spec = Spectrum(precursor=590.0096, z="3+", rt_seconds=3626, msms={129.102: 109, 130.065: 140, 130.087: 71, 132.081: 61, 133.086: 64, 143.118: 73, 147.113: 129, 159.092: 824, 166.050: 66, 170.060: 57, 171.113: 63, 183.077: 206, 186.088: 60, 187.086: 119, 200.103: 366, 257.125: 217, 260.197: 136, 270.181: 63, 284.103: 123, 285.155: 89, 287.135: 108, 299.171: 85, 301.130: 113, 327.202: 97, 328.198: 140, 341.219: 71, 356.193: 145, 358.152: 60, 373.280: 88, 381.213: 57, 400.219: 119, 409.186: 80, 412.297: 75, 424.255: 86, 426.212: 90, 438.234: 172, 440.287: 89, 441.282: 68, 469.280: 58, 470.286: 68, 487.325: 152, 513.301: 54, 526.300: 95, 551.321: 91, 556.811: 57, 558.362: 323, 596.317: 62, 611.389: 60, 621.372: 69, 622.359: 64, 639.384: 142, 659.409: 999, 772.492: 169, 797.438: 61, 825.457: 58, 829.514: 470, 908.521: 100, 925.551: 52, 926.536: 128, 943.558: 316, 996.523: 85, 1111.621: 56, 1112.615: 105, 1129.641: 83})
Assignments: {"y1+": 147.113, "y2+": 260.197, "y3+": 373.280, "y4+": 487.325, "y5+": 558.362, "y6+": 659.409, "y7+": 772.492, "y8+": 829.514, "y9+": 943.558, "y10+": 1129.641, "b2+": 200.103, "b3+": 257.125, "b4+": 356.193, "b5+": 469.280, "b6+": 526.300, "b7+": 639.384, "b8+": 825.457, "b10+": 996.523, "y1-H2O+": 129.102, "y1-NH3+": 130.087, "y9-H2O+": 925.551, "y9-NH3+": 926.536, "y10-H2O+": 1111.621, "y10-NH3+": 1112.615, "y10-NH3++": 556.811, "b2-NH3+": 183.077, "b7-H2O+": 621.372, "b7-NH3+": 622.359, "a4+": 328.198, "a5+": 441.282, "a7+": 611.389, "int LG-CO": 143.118, "int LG": 171.113, "int QG": 186.088, "int GVL": 270.181, "int QGV": 285.155, "int TAN": 287.135, "int ANL": 299.171, "int WN": 301.130, "int GVLG": 327.202, "int NLL": 341.219, "int WNG": 358.152, "int LTAN": 400.219, "W immonium": 159.092}
Best match: AQGVLGLWNGLTANLLK
Conf.: confident
Theoretical neutral mass: 1767.0043 Da; Intensity explained: 80%; Cleavages seen: 15 of 16; Source protein: Solute carrier family 25 member 43 (SLC25A43, Q8WUT9); Precursor neutral mass: 1767.007 Da

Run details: Taxonomy: Homo sapiens. Cleavage enzyme: trypsin. Tandem mass spectra were obtained by HCD.